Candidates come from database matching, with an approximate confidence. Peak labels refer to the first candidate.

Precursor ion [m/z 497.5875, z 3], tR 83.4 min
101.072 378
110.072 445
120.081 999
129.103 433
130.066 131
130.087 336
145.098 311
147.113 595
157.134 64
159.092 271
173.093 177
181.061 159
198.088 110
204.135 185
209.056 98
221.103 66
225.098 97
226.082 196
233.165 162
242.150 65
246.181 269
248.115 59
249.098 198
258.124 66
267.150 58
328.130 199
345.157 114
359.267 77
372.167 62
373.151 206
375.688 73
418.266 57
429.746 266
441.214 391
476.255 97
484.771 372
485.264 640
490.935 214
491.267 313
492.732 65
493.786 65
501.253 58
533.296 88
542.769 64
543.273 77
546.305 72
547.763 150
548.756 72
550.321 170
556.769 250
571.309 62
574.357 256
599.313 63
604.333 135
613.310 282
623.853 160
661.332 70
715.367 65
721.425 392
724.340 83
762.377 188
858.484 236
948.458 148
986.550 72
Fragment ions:
| m/z | ion |
|---|---|
| 147.113 | y1 |
| 246.181 | y2 |
| 546.305 | y4 |
| 661.332 | y5 |
| 762.377 | y6 |
| 948.458 | y7 |
| 173.093 | b2 |
| 129.103 | y1-18 |
| 130.087 | y1-17 |
| 145.098 | a2 |
| 110.072 | imm(H) |
| 159.092 | imm(W) |
Likeliest peptide: TAIAWWTDYHVK
Est. probability: 0.99
Other contenders: none
PTMs: none
Chemical formula: C72H99N17O18
Theoretical neutral mass: 1489.7354 Da
Intensity explained: 27%
Backbone bonds with an ion: 7 of 11
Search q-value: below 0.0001
Taxon: Mus musculus
Residues whose order the peaks leave open: T1-A2, I3-W5, Y9-H10
Another precursor seems to contribute: QNFIQHFSQIVK [z=3] - y3 359.267, y5 574.357, y6 721.425, y7 858.484, y8 986.550

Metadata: The sample comes from Mus musculus. Digestion enzyme: trypsin. Spectra were acquired by HCD fragmentation; the instrument was Q Exactive HF-X.